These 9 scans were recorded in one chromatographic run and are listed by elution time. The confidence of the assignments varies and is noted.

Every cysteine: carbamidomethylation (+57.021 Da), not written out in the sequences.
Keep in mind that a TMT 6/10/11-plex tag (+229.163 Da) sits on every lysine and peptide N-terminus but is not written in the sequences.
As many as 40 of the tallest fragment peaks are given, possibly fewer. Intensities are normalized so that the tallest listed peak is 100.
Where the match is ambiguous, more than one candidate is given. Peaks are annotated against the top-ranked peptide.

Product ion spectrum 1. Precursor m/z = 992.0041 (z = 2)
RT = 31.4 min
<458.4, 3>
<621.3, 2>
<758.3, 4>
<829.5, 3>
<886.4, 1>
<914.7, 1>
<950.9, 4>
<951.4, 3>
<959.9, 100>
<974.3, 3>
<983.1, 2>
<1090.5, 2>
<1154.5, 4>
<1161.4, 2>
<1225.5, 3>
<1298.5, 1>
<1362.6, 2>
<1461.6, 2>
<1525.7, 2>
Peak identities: {"y9": 1154.5, "y10": 1225.5, "y11": 1362.6, "y12": 1525.7, "b2": 458.4, "b3": 621.3, "b4": 758.3, "b5": 829.5, "b6": 886.4}
Top hit: VEYHAGGSTQNSM(+15.99)K
Estimated probability: 0.90
Lower-ranked matches: none in contention
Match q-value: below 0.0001; Source protein: Adenosine kinase (Adk, P55264)

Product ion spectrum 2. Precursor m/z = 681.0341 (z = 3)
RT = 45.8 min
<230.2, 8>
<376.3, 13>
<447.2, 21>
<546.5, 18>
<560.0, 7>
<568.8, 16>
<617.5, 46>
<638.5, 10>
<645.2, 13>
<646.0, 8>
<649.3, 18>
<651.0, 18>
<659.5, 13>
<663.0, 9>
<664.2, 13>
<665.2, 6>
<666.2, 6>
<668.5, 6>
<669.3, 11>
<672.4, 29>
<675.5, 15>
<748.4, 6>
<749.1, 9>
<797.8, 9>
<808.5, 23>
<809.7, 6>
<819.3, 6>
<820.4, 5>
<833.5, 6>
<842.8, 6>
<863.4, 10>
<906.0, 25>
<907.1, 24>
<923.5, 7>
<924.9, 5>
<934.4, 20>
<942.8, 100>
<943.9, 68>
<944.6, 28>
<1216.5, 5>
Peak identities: {"y1": 376.3, "y2": 447.2, "y3": 546.5, "y5": 808.5, "y6": 923.5, "y8²⁺": 568.8, "y12²⁺": 819.3, "y13²⁺": 863.4, "b9²⁺": 617.5, "b11²⁺": 748.4, "b12²⁺": 797.8, "b13²⁺": 833.5, "b9-NH3": 1216.5, "b4-H2O or y4": 645.2, "y5+i": 809.7}
Top hit: SSVCQNGRDYVVAK
Estimated probability: 0.99
Lower-ranked matches: none in contention
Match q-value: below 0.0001; Source protein: Sortilin (Sort1, Q6PHU5)

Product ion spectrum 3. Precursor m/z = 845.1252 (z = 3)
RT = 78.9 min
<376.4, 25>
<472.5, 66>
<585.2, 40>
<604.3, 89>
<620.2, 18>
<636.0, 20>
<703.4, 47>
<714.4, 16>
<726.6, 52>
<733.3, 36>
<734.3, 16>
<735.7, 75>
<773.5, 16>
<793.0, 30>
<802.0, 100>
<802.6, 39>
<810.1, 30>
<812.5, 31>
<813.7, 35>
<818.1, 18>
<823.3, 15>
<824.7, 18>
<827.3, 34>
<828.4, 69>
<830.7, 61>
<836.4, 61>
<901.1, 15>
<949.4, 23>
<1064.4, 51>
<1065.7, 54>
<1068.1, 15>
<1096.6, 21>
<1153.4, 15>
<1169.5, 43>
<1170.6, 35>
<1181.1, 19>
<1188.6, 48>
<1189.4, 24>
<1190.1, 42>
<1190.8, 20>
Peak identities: {"y1": 376.4, "y8": 1169.5, "y8²⁺": 585.2, "y9²⁺": 636.0, "y11²⁺": 735.7, "y12²⁺": 793.0, "y14²⁺": 901.1, "b4": 620.2, "b5": 733.3, "b7": 949.4, "b8": 1064.4, "y4-H2O": 714.4, "b5+i": 734.3, "y8+i": 1170.6}
Top hit: LGGYLSEDQATPENPTVRK
Estimated probability: 0.90
Lower-ranked matches: none in contention
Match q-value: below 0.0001; Source protein: DnaJ heat shock protein family (Hsp40) member C13 (Dnajc13, D4AFX7)

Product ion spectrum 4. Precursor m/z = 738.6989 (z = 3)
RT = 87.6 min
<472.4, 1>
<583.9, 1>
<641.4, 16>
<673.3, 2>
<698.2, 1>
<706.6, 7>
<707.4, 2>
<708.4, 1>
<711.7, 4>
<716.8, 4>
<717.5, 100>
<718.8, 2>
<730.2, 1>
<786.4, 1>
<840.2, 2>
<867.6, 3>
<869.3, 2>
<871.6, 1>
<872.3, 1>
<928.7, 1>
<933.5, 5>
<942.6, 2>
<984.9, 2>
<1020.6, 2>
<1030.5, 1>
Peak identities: {"y8": 933.5, "b9²⁺": 641.4}
Top hit: ADRFSSCIDM(+15.99)GQELLAR
Estimated probability: 0.90
Lower-ranked matches: none in contention
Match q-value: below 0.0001; Source protein: Spectrin beta chain (Sptbn2, Q68FG2)

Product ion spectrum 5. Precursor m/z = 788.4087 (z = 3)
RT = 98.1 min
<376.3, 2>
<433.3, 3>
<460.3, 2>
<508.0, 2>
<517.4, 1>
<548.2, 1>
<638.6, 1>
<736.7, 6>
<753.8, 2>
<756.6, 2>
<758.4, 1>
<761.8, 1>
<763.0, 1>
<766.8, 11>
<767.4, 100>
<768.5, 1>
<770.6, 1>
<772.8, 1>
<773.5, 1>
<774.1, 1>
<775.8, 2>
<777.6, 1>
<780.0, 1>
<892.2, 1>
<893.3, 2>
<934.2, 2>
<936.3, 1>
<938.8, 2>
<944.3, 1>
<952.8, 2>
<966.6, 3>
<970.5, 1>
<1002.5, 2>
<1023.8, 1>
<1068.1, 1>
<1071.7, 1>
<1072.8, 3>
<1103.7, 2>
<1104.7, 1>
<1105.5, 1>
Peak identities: {"y1": 376.3, "y2": 433.3, "y11²⁺": 736.7, "b2": 460.3}
Top hit: MVIGM(+15.99)DVAASEFYRDGK
Estimated probability: 0.70
Lower-ranked matches: M(+15.99)VIGMDVAASEFYRDGK - 0.20
The peaks do not settle the modification site.
Source protein: Gamma-enolase (Eno2, P17183)

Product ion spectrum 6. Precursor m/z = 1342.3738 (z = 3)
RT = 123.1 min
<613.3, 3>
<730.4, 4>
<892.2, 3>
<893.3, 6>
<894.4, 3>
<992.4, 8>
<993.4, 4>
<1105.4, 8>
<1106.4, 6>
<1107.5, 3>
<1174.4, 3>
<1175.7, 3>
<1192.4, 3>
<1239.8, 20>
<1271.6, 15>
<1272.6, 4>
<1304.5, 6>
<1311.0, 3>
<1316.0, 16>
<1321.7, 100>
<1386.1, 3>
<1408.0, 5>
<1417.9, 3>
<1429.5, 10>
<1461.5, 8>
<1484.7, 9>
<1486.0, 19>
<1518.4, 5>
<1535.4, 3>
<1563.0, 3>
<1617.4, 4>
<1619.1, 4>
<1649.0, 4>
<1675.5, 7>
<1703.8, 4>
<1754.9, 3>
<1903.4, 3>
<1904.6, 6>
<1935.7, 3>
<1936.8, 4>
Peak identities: {"y20²⁺": 1271.6, "b5": 730.4, "b6": 893.3, "b7": 992.4, "b8": 1105.4, "b11": 1484.7, "b6+i": 894.4, "b7+i": 993.4, "b8+i": 1106.4}
Top hit: GGQEEYVLSYEPVNQQEVNYTRPVIILGPM(+15.99)K
Estimated probability: 0.60
Lower-ranked matches: none in contention

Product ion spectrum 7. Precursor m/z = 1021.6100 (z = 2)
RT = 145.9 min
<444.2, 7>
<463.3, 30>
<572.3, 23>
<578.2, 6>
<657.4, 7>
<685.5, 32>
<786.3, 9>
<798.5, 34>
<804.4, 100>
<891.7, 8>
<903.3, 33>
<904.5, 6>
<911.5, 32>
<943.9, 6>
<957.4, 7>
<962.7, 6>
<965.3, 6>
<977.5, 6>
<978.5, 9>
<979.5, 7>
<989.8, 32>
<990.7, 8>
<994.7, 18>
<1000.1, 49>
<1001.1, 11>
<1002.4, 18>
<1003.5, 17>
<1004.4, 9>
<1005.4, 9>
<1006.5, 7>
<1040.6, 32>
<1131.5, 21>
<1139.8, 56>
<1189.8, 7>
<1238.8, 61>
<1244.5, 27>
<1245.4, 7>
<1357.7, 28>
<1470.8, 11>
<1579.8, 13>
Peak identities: {"y2": 463.3, "y3": 578.2, "y5": 804.4, "y6": 903.3, "y7": 1002.4, "y8": 1131.5, "y9": 1244.5, "y10": 1357.7, "y11": 1470.8, "b2": 444.2, "b3": 572.3, "b4": 685.5, "b5": 798.5, "b6": 911.5, "b7": 1040.6, "b8": 1139.8, "b9": 1238.8, "b12": 1579.8, "y5-H2O": 786.3, "a4": 657.4, "y6+i": 904.5, "y9+i": 1245.4}
Top hit: TLQIILEVVPEDSK
Estimated probability: 0.99
Lower-ranked matches: none in contention
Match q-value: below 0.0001; Source protein: Cystine/glutamate transporter (Slc7a11, Q9WTR6)

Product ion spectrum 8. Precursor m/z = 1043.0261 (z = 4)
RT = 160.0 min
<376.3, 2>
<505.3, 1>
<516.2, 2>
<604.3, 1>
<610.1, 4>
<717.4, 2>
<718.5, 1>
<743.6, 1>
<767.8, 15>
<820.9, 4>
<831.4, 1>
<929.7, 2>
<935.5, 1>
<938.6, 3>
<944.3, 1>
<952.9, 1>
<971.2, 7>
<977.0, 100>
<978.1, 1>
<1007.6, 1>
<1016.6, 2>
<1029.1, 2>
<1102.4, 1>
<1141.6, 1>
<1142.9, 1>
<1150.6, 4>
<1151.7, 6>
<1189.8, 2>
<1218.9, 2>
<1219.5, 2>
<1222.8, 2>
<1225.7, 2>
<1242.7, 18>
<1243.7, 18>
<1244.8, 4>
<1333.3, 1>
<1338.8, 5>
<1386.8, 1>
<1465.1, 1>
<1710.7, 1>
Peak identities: {"y1": 376.3, "y2": 505.3, "y3": 604.3, "y4": 717.4, "y6": 1016.6, "y8": 1242.7, "y18³⁺": 820.9, "b3": 516.2, "b18³⁺": 767.8, "b24³⁺": 977.0, "b28³⁺": 1151.7, "y4+i": 718.5}
Top hit: NGDGFVSLEEFLGDYRRDPTANEDPEWILVEK
Estimated probability: 0.90
Lower-ranked matches: none in contention
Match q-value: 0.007; Source protein: Reticulocalbin-2 (Rcn2, Q8BP92)

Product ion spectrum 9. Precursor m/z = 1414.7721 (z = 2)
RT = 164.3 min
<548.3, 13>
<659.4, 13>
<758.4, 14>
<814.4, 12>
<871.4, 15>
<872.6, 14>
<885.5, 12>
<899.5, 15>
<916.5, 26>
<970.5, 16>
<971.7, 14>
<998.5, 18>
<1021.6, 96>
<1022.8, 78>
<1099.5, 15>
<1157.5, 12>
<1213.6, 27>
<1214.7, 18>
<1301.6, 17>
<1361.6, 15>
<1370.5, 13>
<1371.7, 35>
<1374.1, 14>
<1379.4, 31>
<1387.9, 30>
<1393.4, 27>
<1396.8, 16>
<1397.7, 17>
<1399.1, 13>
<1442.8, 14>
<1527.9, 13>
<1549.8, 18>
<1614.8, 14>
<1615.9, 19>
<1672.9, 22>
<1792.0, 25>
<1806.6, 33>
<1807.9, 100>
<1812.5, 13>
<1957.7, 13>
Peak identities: {"y4": 659.4, "y10": 1301.6, "b6": 916.5, "b8": 1157.5, "b12": 1527.9, "y7-H2O": 998.5}
Top hit: ESLLEDIQANNALGDEVEAIVK
Estimated probability: 0.60
Lower-ranked matches: FGNPLLVQDVESYDPVLNPVLNR selected as M+1 - 0.15
More than one sequence is compatible with the scan.

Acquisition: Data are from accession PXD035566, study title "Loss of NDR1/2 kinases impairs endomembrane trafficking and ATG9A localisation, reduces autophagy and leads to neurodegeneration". Organism(s): Mus musculus. Conditions of this sample: strain: C57BL/6J background; material: hippocampus; time: postnatal day 20; extract: total proteome (phospho-enrichment flow-through), high-pH reversed-phase fraction; tmt mix: 5 control and 5 Ndr1/2 double knockout hippocampi; fraction: high-pH fraction 4. enzyme=trypsin. The fragmentation method was CID, and the measurements were made on Orbitrap Eclipse. Fragments were measured at unit resolution, so match them within 0.5 m/z.